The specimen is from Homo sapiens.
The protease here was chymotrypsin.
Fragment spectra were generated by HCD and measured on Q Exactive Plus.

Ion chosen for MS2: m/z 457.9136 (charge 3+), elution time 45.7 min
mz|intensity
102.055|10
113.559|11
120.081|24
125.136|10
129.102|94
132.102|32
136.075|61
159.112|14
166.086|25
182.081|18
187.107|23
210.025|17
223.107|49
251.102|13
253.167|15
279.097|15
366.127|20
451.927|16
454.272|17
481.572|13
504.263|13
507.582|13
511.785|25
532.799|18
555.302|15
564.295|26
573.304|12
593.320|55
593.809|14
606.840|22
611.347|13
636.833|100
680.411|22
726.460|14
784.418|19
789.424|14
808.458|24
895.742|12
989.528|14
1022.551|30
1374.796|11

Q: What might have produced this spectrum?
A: {"VSYDVQKRTIY": "firm, 99%"}

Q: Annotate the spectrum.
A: 136.075 imm. Y, 159.112 a2, 182.081 y1, 187.107 b2, 366.127 int SYD, 454.272 y7 2+, 511.785 y8 2+, 593.320 y9 2+, 636.833 y10 2+, 680.411 y5, 808.458 y6, 1022.551 y8